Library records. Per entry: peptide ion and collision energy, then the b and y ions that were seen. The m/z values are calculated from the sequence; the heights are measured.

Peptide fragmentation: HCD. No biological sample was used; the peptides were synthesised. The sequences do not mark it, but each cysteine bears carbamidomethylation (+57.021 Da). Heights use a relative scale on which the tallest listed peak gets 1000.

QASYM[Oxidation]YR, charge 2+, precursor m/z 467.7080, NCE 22
(175.119,184) "y1"
(200.103,318) "b2"
(287.135,37) "b3"
(324.644,423) "y4++"
(338.182,893) "y2"
(368.160,944) "y5++"
(403.679,48) "y6++"
(450.198,420) "b4"
(485.218,1000) "y3"
(648.281,340) "y4"
(735.313,883) "y5"
(806.350,140) "y6"

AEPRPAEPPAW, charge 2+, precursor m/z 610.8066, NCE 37
(201.087,144) "b2"
(205.097,267) "y1"
(276.134,83) "y2"
(298.140,49) "b3"
(373.187,265) "y3"
(376.190,19) "b7++"
(424.717,53) "b8++"
(454.241,110) "b4"
(470.240,551) "y4"
(473.243,45) "b9++"
(551.294,501) "b5"
(622.331,80) "b6"
(751.373,1000) "b7"
(848.426,136) "b8"
(945.479,12) "b9"
(1016.516,222) "b10"
(1020.526,231) "y9"

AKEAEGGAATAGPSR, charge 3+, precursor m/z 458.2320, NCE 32
(175.119,102) "y1"
(180.106,99) "y3++"
(200.139,94) "b2"
(208.616,34) "y4++"
(244.135,32) "y5++"
(262.151,52) "y2"
(294.659,24) "y6++"
(329.182,52) "b3"
(357.674,15) "b8++"
(359.204,242) "y3"
(400.219,40) "b4"
(416.225,1000) "y4"
(443.717,14) "b10++"
(487.262,662) "y5"
(529.262,34) "b5"
(586.283,12) "b6"
(588.310,361) "y6"
(643.305,140) "b7"
(659.347,104) "y7"
(714.342,223) "b8"
(785.379,121) "b9"
(787.406,11) "y9"
(886.427,35) "b10"

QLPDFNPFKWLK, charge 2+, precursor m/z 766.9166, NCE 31
(147.113,148) "y1"
(242.150,255) "b2"
(260.197,81) "y2"
(339.203,21) "b3"
(409.750,11) "y6++"
(446.276,115) "y3"
(466.771,7) "y7++"
(540.305,116) "y8++"
(574.371,53) "y4"
(597.819,39) "y9++"
(646.345,1000) "y10++"
(693.864,9) "b11++"
(702.887,58) "y11++"
(715.341,11) "b6"
(721.440,15) "y5"
(818.492,300) "y6"
(932.535,106) "y7"
(1079.604,121) "y8"
(1194.631,59) "y9"
(1291.683,787) "y10"
(1386.720,15) "b11"
(1404.767,10) "y11"

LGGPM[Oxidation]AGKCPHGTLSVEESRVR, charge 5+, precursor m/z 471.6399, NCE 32
(171.113,146) "b2"
(175.119,199) "y1"
(228.134,37) "b3"
(259.164,434) "y4++"
(274.187,61) "y2"
(323.685,167) "y5++"
(325.187,41) "b4"
(457.244,172) "y12+++"
(465.229,36) "b14+++"
(481.257,188) "y8++"
(489.595,139) "y13+++"
(537.799,151) "y9++"
(542.939,211) "y14+++"
(585.637,104) "y15+++"
(588.323,176) "y10++"
(604.644,537) "y16+++"
(616.833,1000) "y11++"
(628.323,816) "y17+++"
(646.363,35) "y5"
(677.335,325) "y18+++"
(685.363,288) "y12++"
(709.686,53) "y19+++"
(733.889,961) "y13++"
(813.904,311) "y14++"
(906.463,38) "y16++"

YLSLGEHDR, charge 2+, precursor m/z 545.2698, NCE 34
(175.119,153) "y1"
(277.155,176) "b2"
(290.146,27) "y2"
(307.138,33) "y5++"
(363.680,68) "y6++"
(364.187,88) "b3"
(407.196,128) "y7++"
(427.205,119) "y3"
(463.738,50) "y8++"
(556.247,59) "y4"
(613.269,440) "y5"
(726.353,201) "y6"
(813.385,1000) "y7"
(926.469,117) "y8"

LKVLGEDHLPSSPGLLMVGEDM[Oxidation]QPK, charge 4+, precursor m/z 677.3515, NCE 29
(147.113,44) "y1"
(242.186,77) "b2"
(244.166,139) "y2"
(341.255,28) "b3"
(372.224,23) "y3"
(382.168,14) "y6++"
(410.679,42) "y7++"
(446.748,18) "b8++"
(454.339,17) "b4"
(460.213,222) "y8++"
(503.290,44) "b9++"
(515.287,18) "b15+++"
(519.260,91) "y4"
(525.733,83) "y9++"
(552.982,110) "b16+++"
(582.275,21) "y10++"
(596.662,25) "b17+++"
(634.286,137) "y5"
(638.848,33) "b12++"
(687.375,18) "b13++"
(715.886,486) "b14++"
(772.428,974) "b15++"
(820.351,1000) "y7"
(828.970,956) "b16++"
(892.489,39) "b8"
(894.490,271) "b17++"
(919.419,395) "y8"
(944.024,27) "b18++"
(1005.573,71) "b9"
(1050.459,126) "y9"
(1276.690,23) "b12"

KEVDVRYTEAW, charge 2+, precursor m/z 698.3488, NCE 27
(205.097,398) "y1"
(258.145,101) "b2"
(276.134,256) "y2"
(357.213,120) "b3"
(405.177,27) "y3"
(445.740,10) "b7++"
(472.240,298) "b4"
(496.264,39) "b8++"
(506.225,22) "y4"
(560.785,378) "b9++"
(571.309,54) "b5"
(596.304,1000) "b10++"
(634.301,12) "y10++"
(669.288,21) "y5"
(727.410,64) "b6"
(825.389,148) "y6"
(890.473,46) "b7"
(924.457,539) "y7"
(991.521,76) "b8"
(1039.484,369) "y8"
(1120.563,241) "b9"
(1138.553,668) "y9"
(1191.600,338) "b10"
(1267.595,610) "y10"